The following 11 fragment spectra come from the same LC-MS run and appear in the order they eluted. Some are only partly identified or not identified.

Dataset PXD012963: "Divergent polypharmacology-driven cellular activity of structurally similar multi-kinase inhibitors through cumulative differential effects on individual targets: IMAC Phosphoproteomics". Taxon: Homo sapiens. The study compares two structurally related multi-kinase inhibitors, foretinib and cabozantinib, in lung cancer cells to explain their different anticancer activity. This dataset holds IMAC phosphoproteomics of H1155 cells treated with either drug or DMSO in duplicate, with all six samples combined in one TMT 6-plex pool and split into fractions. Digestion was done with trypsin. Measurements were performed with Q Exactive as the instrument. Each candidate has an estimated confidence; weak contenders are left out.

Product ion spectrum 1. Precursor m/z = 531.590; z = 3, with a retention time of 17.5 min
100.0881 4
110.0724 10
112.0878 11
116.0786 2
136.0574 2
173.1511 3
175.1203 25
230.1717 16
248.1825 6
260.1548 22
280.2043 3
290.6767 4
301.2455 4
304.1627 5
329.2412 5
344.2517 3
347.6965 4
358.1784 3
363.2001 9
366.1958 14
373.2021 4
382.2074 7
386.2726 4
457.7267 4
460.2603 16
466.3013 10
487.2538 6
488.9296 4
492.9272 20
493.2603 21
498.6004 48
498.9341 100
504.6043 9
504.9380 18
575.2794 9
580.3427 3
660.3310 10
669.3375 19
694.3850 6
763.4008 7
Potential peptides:
#1 (tmt)-VHNNS(ph)PDTSRR picked at isotope +1 [85%]
Observed mass: 1591.748 Da (M+1 peak)
Ions assigned:
100.0881 4 unknown
110.0724 10 immonium H
112.0878 11 immonium R-NH3
116.0786 2 unknown
136.0574 2 unknown
173.1511 3 unknown
175.1203 25 y1
230.1717 16 tag ion
248.1825 6 unknown
260.1548 22 y4^2+
280.2043 3 unknown
290.6767 4 b3^2+
301.2455 4 a1
304.1627 5 unknown
329.2412 5 b1
344.2517 3 unknown
347.6965 4 b4^2+
358.1784 3 unknown
363.2001 9 unknown
366.1958 14 y6^2+
373.2021 4 unknown
382.2074 7 b5-H3PO4^2+
386.2726 4 unknown
457.7267 4 y8-H3PO4^2+
460.2603 16 unknown
466.3013 10 b2
487.2538 6 unknown
488.9296 4 unknown
492.9272 20 unknown
493.2603 21 unknown
498.6004 48 parent-H3PO4^3+
498.9341 100 parent-H3PO4^3+ isotope
504.6043 9 unknown
504.9380 18 unknown
575.2794 9 unknown
580.3427 3 b3
660.3310 10 unknown
669.3375 19 unknown
694.3850 6 b4
763.4008 7 unknown

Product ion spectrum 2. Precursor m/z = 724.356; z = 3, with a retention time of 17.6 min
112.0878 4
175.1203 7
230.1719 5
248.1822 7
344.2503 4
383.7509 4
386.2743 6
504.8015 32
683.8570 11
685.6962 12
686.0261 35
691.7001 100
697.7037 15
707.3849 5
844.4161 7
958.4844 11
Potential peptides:
#1 (tmt)-RHS(ph)DENDGGQPHK(tmt)R [90%]
Protein match: Nuclear cap-binding protein subunit 1 (NCBP1, Q09161); Observed mass: 2170.046 Da
Ions assigned:
112.0878 4 immonium R-NH3
175.1203 7 y1
230.1719 5 tag ion
248.1822 7 unknown
344.2503 4 unknown
383.7509 4 y4^2+
386.2743 6 b1
504.8015 32 y7^2+
683.8570 11 y10^2+
685.6962 12 unknown
686.0261 35 unknown
691.7001 100 parent-H3PO4^3+
697.7037 15 unknown
707.3849 5 b4-H3PO4
844.4161 7 y13-H3PO4^2+
958.4844 11 unknown

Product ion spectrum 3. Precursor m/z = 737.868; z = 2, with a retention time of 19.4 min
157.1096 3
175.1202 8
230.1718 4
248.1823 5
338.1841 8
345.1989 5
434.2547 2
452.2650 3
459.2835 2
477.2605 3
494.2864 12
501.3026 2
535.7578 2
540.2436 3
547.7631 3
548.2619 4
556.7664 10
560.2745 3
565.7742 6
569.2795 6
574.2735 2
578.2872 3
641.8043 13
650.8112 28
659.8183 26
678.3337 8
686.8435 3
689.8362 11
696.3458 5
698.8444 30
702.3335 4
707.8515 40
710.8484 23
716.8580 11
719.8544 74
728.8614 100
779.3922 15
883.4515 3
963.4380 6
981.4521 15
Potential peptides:
#1 (tmt)-DRYDSDRYR [99%]
Protein match: Eukaryotic translation initiation factor 4B (EIF4B, P23588); Observed mass: 1473.721 Da
Ions assigned:
157.1096 3 y1-H2O
175.1202 8 y1
230.1718 4 tag ion
248.1823 5 unknown
338.1841 8 y2
345.1989 5 b1
434.2547 2 unknown
452.2650 3 unknown
459.2835 2 unknown
477.2605 3 y3-NH3
494.2864 12 y3
501.3026 2 b2
535.7578 2 unknown
540.2436 3 unknown
547.7631 3 unknown
548.2619 4 unknown
556.7664 10 y8-H2O^2+
560.2745 3 b7-H2O^2+
565.7742 6 y8^2+
569.2795 6 b7^2+
574.2735 2 unknown
578.2872 3 unknown
641.8043 13 b8-H2O^2+
650.8112 28 b8^2+
659.8183 26 unknown
678.3337 8 y5-H2O
686.8435 3 unknown
689.8362 11 unknown
696.3458 5 y5
698.8444 30 unknown
702.3335 4 unknown
707.8515 40 unknown
710.8484 23 unknown
716.8580 11 unknown
719.8544 74 unknown
728.8614 100 parent-H2O^2+
779.3922 15 b4
883.4515 3 unknown
963.4380 6 b6-H2O
981.4521 15 b6

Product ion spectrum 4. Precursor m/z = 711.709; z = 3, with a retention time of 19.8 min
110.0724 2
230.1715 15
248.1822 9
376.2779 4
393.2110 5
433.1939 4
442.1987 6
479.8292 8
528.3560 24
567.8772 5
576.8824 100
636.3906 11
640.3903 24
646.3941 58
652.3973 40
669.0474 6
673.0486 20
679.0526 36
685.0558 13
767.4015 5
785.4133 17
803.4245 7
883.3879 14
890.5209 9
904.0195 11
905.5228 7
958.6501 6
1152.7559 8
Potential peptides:
#1 (tmt)-S(ph)RSSSS(ph)PPPK(tmt)QK(tmt) [35%]
#2 (tmt)-SRS(ph)SSS(ph)PPPK(tmt)QK(tmt) [20%]
#3 (tmt)-SRSS(ph)SS(ph)PPPK(tmt)QK(tmt) [15%]
#4 (tmt)-SRSSS(ph)S(ph)PPPK(tmt)QK(tmt) [10%]
Localization is not certain.
Observed mass: 2132.105 Da
Ions assigned for the first candidate:
110.0724 2 unknown
230.1715 15 tag ion
248.1822 9 unknown
376.2779 4 y1
393.2110 5 unknown
433.1939 4 unknown
442.1987 6 b6-H3PO4^2+
479.8292 8 y4^2+
528.3560 24 y5^2+
567.8772 5 unknown
576.8824 100 y6^2+
636.3906 11 unknown
640.3903 24 unknown
646.3941 58 unknown
652.3973 40 unknown
669.0474 6 unknown
673.0486 20 unknown
679.0526 36 parent-H3PO4^3+
685.0558 13 unknown
767.4015 5 unknown
785.4133 17 unknown
803.4245 7 unknown
883.3879 14 b6-H3PO4
890.5209 9 unknown
904.0195 11 unknown
905.5228 7 unknown
958.6501 6 y4
1152.7559 8 y6

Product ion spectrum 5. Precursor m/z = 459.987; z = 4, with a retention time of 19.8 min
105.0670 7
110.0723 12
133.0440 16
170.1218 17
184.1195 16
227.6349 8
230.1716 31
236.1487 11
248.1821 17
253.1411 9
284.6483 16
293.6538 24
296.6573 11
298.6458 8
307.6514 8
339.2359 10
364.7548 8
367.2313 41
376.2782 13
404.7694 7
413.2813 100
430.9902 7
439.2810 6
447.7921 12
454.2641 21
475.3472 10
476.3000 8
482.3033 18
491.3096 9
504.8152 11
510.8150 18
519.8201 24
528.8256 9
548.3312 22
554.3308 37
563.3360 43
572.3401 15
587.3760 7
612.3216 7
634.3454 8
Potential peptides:
#1 (tmt)-HSC(cam)SGSS(ph)PPRVK(tmt) [95%]
Protein match: Serine/arginine repetitive matrix protein 2 (SRRM2, Q9UQ35); Observed mass: 1835.919 Da
Ions assigned:
105.0670 7 unknown
110.0723 12 immonium H
133.0440 16 immonium C(cam)
170.1218 17 unknown
184.1195 16 b1^2+
227.6349 8 b2^2+
230.1716 31 tag ion
236.1487 11 unknown
248.1821 17 unknown
253.1411 9 unknown
284.6483 16 unknown
293.6538 24 unknown
296.6573 11 unknown
298.6458 8 b3-H2O^2+
307.6514 8 b3^2+
339.2359 10 a1
364.7548 8 y4^2+
367.2313 41 b1
376.2782 13 y1
404.7694 7 y5-NH3^2+
413.2813 100 y5^2+
430.9902 7 unknown
439.2810 6 unknown
447.7921 12 y6-H3PO4^2+
454.2641 21 b2
475.3472 10 y2
476.3000 8 unknown
482.3033 18 unknown
491.3096 9 y7-H3PO4^2+
504.8152 11 unknown
510.8150 18 unknown
519.8201 24 y8-H3PO4^2+
528.8256 9 unknown
548.3312 22 unknown
554.3308 37 unknown
563.3360 43 y9-H3PO4^2+
572.3401 15 unknown
587.3760 7 unknown
612.3216 7 y9^2+
634.3454 8 unknown

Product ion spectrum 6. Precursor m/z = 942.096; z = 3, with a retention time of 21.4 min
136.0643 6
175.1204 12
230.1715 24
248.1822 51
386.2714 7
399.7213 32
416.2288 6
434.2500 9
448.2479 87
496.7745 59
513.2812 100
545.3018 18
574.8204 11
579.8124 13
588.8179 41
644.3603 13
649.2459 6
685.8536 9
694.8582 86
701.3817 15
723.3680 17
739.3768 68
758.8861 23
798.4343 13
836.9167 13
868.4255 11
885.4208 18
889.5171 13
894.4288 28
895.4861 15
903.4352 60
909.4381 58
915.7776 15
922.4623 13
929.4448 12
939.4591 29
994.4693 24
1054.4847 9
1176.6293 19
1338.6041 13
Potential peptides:
#1 (tmt)-REEGPPPPSPDGASS(ph)DAEPEPPSGR [85%]
#2 (tmt)-REEGPPPPSPDGAS(ph)SDAEPEPPSGR [15%]
Localization is not certain.
Protein match: Structural maintenance of chromosomes protein 4 (SMC4, Q9NTJ3); Observed mass: 2823.266 Da
Ions assigned for the first candidate:
136.0643 6 unknown
175.1204 12 y1
230.1715 24 tag ion
248.1822 51 unknown
386.2714 7 b1
399.7213 32 b5^2+
416.2288 6 y4
434.2500 9 unknown
448.2479 87 b6^2+
496.7745 59 b7^2+
513.2812 100 y5
545.3018 18 b8^2+
574.8204 11 unknown
579.8124 13 b9-H2O^2+
588.8179 41 b9^2+
644.3603 13 b3
649.2459 6 unknown
685.8536 9 b11-H2O^2+
694.8582 86 b11^2+
701.3817 15 b4
723.3680 17 b12^2+
739.3768 68 y7
758.8861 23 b13^2+
798.4343 13 b5
836.9167 13 b15-H3PO4^2+
868.4255 11 y8
885.4208 18 unknown
889.5171 13 unknown
894.4288 28 b16-H3PO4^2+
895.4861 15 b6
903.4352 60 unknown
909.4381 58 parent-H3PO4^3+
915.7776 15 unknown
922.4623 13 unknown
929.4448 12 unknown
939.4591 29 y9
994.4693 24 b18-H3PO4^2+
1054.4847 9 y10
1176.6293 19 b9
1338.6041 13 y14-H3PO4

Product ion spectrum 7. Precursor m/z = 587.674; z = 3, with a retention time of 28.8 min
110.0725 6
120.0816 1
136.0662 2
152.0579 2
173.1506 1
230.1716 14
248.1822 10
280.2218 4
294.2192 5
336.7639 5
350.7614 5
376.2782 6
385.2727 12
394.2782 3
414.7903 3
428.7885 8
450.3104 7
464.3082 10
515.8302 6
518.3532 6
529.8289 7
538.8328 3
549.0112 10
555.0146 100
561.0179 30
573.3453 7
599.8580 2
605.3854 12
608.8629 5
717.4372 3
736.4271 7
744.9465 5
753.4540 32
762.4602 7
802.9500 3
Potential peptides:
#1 (tmt)-K(tmt)LS(ph)SAMSAAK(tmt) [60%]
#2 (tmt)-K(tmt)LSS(ph)AMSAAK(tmt) [40%]
Localization is not certain.
Protein match: Malate dehydrogenase, cytoplasmic (MDH1, P40925); Observed mass: 1760.000 Da
Ions assigned for the first candidate:
110.0725 6 unknown
120.0816 1 unknown
136.0662 2 unknown
152.0579 2 unknown
173.1506 1 unknown
230.1716 14 tag ion
248.1822 10 unknown
280.2218 4 unknown
294.2192 5 b1^2+
336.7639 5 unknown
350.7614 5 b2^2+
376.2782 6 y1
385.2727 12 b3-H3PO4^2+
394.2782 3 unknown
414.7903 3 unknown
428.7885 8 b4-H3PO4^2+
450.3104 7 unknown
464.3082 10 b5-H3PO4^2+
515.8302 6 unknown
518.3532 6 y3
529.8289 7 b6-H3PO4^2+
538.8328 3 unknown
549.0112 10 unknown
555.0146 100 parent-H3PO4^3+
561.0179 30 unknown
573.3453 7 b7-H3PO4^2+
599.8580 2 unknown
605.3854 12 y4
608.8629 5 b8-H3PO4^2+
717.4372 3 unknown
736.4271 7 y5
744.9465 5 unknown
753.4540 32 unknown
762.4602 7 unknown
802.9500 3 unknown

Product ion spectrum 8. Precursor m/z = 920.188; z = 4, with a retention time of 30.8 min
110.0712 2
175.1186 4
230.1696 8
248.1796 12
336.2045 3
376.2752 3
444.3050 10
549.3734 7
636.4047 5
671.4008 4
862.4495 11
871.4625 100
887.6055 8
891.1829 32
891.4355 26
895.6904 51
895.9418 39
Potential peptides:
#1 (tmt)-GRLDSS(ph)EMDHSENEDYTMSSPLPGK(tmt)K(tmt) [15%]
#2 (tmt)-GRLDS(ph)SEMDHSENEDYTMSSPLPGK(tmt)K(tmt) [10%]
#3 (tmt)-GRLDSSEMDHSENEDYTMSS(ph)PLPGK(tmt)K(tmt) [10%]
#4 (tmt)-GRLDSSEMDHS(ph)ENEDYTMSSPLPGK(tmt)K(tmt) [10%]
Localization is not certain.
Observed mass: 3676.723 Da
Ions assigned for the first candidate:
110.0712 2 immonium H
175.1186 4 unknown
230.1696 8 tag ion
248.1796 12 unknown
336.2045 3 b4^2+
376.2752 3 y1
444.3050 10 y4^2+
549.3734 7 y6^2+
636.4047 5 y8^2+
671.4008 4 b4
862.4495 11 unknown
871.4625 100 unknown
887.6055 8 y4
891.1829 32 unknown
891.4355 26 unknown
895.6904 51 parent-H3PO4^4+
895.9418 39 parent-H3PO4^4+ isotope

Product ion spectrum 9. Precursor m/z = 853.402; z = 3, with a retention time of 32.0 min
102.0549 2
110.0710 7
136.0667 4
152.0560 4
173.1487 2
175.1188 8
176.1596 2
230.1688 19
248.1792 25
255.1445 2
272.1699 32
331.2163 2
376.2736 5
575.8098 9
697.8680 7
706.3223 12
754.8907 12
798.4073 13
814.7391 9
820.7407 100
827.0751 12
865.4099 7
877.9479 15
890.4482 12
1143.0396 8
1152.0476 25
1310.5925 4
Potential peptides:
#1 (tmt)-TEMDK(tmt)SPFNSPSPQDS(ph)PR [95%]
#2 (tmt)-TEMDK(tmt)SPFNSPS(ph)PQDSPR [5%]
Localization is not certain.
Protein match: Nuclear factor 1 C-type (NFIC, P08651); Observed mass: 2557.184 Da
Ions assigned for the first candidate:
102.0549 2 immonium E
110.0710 7 unknown
136.0667 4 unknown
152.0560 4 unknown
173.1487 2 unknown
175.1188 8 y1
176.1596 2 unknown
230.1688 19 tag ion
248.1792 25 unknown
255.1445 2 y2-NH3
272.1699 32 y2
331.2163 2 b1
376.2736 5 unknown
575.8098 9 b6^2+
697.8680 7 b8^2+
706.3223 12 b4
754.8907 12 b9^2+
798.4073 13 b10^2+
814.7391 9 unknown
820.7407 100 parent-H3PO4^3+
827.0751 12 unknown
865.4099 7 y8-H3PO4
877.9479 15 y14-H3PO4^2+
890.4482 12 b12^2+
1143.0396 8 unknown
1152.0476 25 unknown
1310.5925 4 unknown

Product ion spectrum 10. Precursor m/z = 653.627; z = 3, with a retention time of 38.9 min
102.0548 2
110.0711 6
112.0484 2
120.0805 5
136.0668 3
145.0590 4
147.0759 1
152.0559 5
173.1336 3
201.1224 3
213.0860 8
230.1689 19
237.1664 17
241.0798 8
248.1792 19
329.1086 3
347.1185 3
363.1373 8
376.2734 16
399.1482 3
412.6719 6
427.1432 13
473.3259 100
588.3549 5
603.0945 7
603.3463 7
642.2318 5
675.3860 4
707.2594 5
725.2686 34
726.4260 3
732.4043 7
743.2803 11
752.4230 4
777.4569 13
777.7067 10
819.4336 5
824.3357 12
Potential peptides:
#1 (ac)-S(ph)EGESQTVLSSGSDPK(tmt) [80%]
#2 (ac)-SEGES(ph)QTVLSSGSDPK(tmt) [10%]
Localization is not certain.
Protein match: Nuclear receptor-binding protein (NRBP1, Q9UHY1); Observed mass: 1957.859 Da
Ions assigned for the first candidate:
102.0548 2 immonium E
110.0711 6 unknown
112.0484 2 unknown
120.0805 5 unknown
136.0668 3 unknown
145.0590 4 internal-SG
147.0759 1 unknown
152.0559 5 unknown
173.1336 3 unknown
201.1224 3 internal-TV
213.0860 8 internal-DP
230.1689 19 tag ion
237.1664 17 y2^2+
241.0798 8 b2-H3PO4
248.1792 19 unknown
329.1086 3 unknown
347.1185 3 internal-SGSD
363.1373 8 unknown
376.2734 16 y1
399.1482 3 unknown
412.6719 6 unknown
427.1432 13 b4-H3PO4
473.3259 100 y2
588.3549 5 y3
603.0945 7 unknown
603.3463 7 unknown
642.2318 5 b6-H3PO4
675.3860 4 y4
707.2594 5 unknown
725.2686 34 unknown
726.4260 3 unknown
732.4043 7 y5
743.2803 11 b7-H3PO4
752.4230 4 unknown
777.4569 13 unknown
777.7067 10 unknown
819.4336 5 y6
824.3357 12 unknown

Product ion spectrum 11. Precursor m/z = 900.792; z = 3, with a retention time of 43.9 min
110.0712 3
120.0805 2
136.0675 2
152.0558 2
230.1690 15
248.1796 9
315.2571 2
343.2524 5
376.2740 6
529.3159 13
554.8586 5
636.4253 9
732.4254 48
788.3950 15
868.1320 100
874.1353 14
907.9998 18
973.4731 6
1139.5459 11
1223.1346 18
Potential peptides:
#1 (tmt)-LADSGDGAGPS(ph)PEEK(tmt)DFLK(tmt) [90%]
Protein match: G-patch domain and KOW motifs-containing protein (GPKOW, Q92917); Observed mass: 2699.354 Da
Ions assigned:
110.0712 3 unknown
120.0805 2 immonium F
136.0675 2 unknown
152.0558 2 unknown
230.1690 15 tag ion
248.1796 9 unknown
315.2571 2 a1
343.2524 5 b1
376.2740 6 y1
529.3159 13 b3
554.8586 5 y5^2+
636.4253 9 y3
732.4254 48 y8^2+
788.3950 15 b6
868.1320 100 parent-H3PO4^3+
874.1353 14 unknown
907.9998 18 y13-H3PO4^2+
973.4731 6 b9
1139.5459 11 b11-H3PO4
1223.1346 18 unknown